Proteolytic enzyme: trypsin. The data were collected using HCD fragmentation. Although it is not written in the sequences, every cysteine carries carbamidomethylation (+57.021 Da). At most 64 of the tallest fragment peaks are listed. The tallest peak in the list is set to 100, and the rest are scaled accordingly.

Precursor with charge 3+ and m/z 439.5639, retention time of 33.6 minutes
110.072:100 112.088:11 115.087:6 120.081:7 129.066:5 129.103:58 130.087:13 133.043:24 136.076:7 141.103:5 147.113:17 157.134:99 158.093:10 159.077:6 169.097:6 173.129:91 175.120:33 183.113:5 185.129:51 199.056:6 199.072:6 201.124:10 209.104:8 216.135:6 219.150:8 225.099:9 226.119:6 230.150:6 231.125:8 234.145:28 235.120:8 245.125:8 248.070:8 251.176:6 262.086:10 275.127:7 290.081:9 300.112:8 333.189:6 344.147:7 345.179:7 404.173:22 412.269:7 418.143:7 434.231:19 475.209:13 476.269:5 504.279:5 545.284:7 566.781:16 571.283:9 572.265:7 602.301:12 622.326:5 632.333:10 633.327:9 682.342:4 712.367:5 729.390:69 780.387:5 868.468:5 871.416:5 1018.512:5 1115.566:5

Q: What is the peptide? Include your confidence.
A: LASCRPPTTASR (prob. 99%)

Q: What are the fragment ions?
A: [(175.12, "y1"), (333.19, "y3"), (632.33, "y6"), (729.39, "y7"), (566.78, "y10^2"), (602.30, "y11^2"), (185.13, "b2"), (158.09, "y1-17"), (245.13, "y2-17"), (712.37, "y7-17"), (868.47, "y8-17"), (157.13, "a2"), (404.17, "int. SCR"), (475.21, "int. ASCR"), (112.09, "imm R-17"), (133.04, "imm C(cam)")]